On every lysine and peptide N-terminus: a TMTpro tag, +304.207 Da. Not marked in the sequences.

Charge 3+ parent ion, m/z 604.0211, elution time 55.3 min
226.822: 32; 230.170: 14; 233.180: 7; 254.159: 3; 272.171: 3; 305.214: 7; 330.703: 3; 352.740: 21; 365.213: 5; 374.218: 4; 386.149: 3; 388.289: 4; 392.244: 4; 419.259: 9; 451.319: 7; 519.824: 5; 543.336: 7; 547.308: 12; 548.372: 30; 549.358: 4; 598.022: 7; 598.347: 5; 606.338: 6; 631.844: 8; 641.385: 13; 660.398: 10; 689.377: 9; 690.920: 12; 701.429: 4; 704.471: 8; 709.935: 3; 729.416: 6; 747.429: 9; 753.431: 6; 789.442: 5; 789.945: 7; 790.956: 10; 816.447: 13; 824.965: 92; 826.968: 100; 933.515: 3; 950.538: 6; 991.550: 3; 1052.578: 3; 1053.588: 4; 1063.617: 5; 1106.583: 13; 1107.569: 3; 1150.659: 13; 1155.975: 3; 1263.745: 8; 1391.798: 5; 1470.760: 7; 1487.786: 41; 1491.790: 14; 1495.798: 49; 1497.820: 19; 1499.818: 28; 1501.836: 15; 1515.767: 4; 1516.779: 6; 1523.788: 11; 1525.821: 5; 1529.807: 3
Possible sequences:
1) NQLSLMDRPK, probability 99%
Mods: only the fixed ones; Explained intensity: 23%; Cleavages seen: 9 of 9; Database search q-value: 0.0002; Protein match: Predicted Zn-dependent protease (Bd0699, Q6MPY9)
Annotation: [(305.21, "whole tag"), (352.74, "y3++"), (419.26, "b1+"), (451.32, "y1+"), (548.37, "y2+"), (598.02, "precursor-H2O+++"), (598.35, "precursor-NH3+++"), (631.84, "b8++"), (660.40, "b3+"), (704.47, "y3+"), (729.42, "b4-H2O+"), (747.43, "b4+"), (933.52, "y5-NH3+"), (950.54, "y5+"), (991.55, "b6+"), (1063.62, "y6+"), (1106.58, "b7+"), (1150.66, "y7+"), (1263.75, "y8+"), (1391.80, "y9+")]

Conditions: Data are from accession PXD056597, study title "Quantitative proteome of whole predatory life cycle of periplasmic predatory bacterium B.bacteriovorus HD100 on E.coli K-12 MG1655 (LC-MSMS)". The material is from Bdellovibrio bacteriovorus HD100. The proteins underwent trypsin digestion. The experiment used Orbitrap Fusion Lumos as its mass spectrometer.